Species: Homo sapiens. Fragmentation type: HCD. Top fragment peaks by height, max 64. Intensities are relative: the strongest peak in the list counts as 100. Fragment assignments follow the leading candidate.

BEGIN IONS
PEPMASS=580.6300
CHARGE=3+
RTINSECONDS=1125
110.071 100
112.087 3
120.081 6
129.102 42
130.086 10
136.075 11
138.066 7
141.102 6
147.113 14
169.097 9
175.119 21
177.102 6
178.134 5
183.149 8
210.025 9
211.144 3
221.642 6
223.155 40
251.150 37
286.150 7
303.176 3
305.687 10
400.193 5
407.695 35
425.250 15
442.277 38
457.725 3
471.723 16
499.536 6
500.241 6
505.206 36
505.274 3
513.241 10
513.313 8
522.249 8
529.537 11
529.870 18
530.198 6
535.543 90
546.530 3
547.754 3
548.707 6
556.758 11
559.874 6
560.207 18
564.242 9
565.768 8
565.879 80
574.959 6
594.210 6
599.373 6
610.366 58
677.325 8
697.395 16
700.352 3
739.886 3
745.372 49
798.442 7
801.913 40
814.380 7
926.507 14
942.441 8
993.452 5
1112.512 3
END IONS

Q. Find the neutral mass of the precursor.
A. It is 1738.868 Da, since (m/z − 1.00728) × 3 gives that value.

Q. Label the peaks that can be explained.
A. 110.071 is imm(H), 112.087 is imm(R-NH3), 136.075 is imm(Y), 141.102 is internal PA-CO, 169.097 is internal PA, 175.119 is y1, 221.642 is y4 2+, 223.155 is a2, 251.150 is b2, 286.150 is internal RE, 305.687 is y6 2+, 407.695 is b6 2+, 425.250 is y4-NH3, 442.277 is y4, 471.723 is b7 2+, 513.241 is b8-H2O 2+, 513.313 is y5, 522.249 is b8 2+, 556.758 is b9-H2O 2+, 564.242 is internal YRED, 565.768 is b9 2+, 574.959 is precursor-NH3 3+, 610.366 is y6, 697.395 is y7, 745.372 is y13 2+, 798.442 is y8, 801.913 is y14 2+, 814.380 is b6, 926.507 is y9, 942.441 is b7, 1112.512 is b9-H2O

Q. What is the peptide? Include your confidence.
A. HLYREDQTSPAPGLR, almost certain, 99%